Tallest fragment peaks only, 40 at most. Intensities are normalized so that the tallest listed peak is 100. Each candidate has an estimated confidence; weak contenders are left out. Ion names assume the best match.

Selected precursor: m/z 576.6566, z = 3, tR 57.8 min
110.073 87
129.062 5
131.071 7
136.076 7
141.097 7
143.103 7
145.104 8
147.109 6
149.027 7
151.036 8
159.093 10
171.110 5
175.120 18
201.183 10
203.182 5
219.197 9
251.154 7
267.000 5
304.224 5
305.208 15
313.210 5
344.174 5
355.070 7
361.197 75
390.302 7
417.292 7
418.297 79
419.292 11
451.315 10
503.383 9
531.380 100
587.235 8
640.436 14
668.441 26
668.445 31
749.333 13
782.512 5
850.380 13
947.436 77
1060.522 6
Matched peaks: 175.120 = y1 +R; 361.197 = y2 +W; 749.333 = y5 +SWD; 850.380 = y6 +T; 947.436 = y7 +P; 1060.522 = y8 +L; 418.297 = b1 +[+304.2054]-I; 531.380 = b2 +L; 668.441 = b3 +H; 344.174 = y2-NH3; 390.302 = a1; 503.383 = a2; 640.436 = a3; 110.073 = Imm-H; 159.093 = Imm-W
Shortlist:
1) [+304.2054]-ILHLPTSWDWR (99%)
Modified residues: an iTRAQ 8-plex tag on the N-terminus
Formula: C75[13C]7H122N21[15N]O19
Error: +1.0 ppm
Matched intensity: 72%
Backbone bonds with an ion: 8 of 10
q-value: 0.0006
Species: Homo sapiens
Residues whose order the peaks leave open: S7-D9

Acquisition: The sample was taken from Homo sapiens. Recorded for this sample: strain: Calu-3; material: cells. Cleavage enzyme: trypsin. Data acquired on TripleTOF 5600.